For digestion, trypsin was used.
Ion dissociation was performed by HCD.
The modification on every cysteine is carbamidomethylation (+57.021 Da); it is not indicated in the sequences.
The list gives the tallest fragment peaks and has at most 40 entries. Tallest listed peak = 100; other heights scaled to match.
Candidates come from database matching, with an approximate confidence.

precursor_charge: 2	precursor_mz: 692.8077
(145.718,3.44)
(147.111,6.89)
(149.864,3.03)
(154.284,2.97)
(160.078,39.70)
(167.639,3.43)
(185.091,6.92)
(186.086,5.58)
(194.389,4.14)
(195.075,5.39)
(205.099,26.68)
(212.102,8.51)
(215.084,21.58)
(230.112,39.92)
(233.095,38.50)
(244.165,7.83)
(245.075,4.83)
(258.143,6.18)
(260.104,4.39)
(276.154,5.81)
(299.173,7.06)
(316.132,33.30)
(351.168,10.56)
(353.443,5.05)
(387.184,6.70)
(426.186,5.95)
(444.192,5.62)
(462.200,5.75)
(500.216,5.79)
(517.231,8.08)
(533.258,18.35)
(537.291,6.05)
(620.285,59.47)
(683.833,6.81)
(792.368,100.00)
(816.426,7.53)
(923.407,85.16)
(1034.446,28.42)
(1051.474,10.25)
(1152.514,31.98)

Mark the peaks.
- y1, 147.111
- y2, 276.154
- y5, 533.258
- y6, 620.285
- y8, 792.368
- y9, 923.407
- y10, 1051.474
- y11, 1152.514
- b2, 233.095
- b4, 462.200
- y2-H2O, 258.143
- y3-H2O, 387.184
- y10-NH3, 1034.446
- y10-H2O++, 517.231
- b2-H2O, 215.084
- b3-H2O, 316.132
- b4-H2O, 444.192
- a2, 205.099
- int TQ-H2O, 212.102
- int TQ, 230.112
- int QM, 260.104

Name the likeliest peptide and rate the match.
MTTQMTASGAEEK
Conf.: firm
Other possibilities: none

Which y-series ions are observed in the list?
y1, y2, y5, y6, y8, y9, y10 and y11.

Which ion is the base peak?
At m/z 792.368 the ion is y8, which denotes the last 8 residues (TASGAEEK), charge 1+.

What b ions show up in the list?
b2 and b4.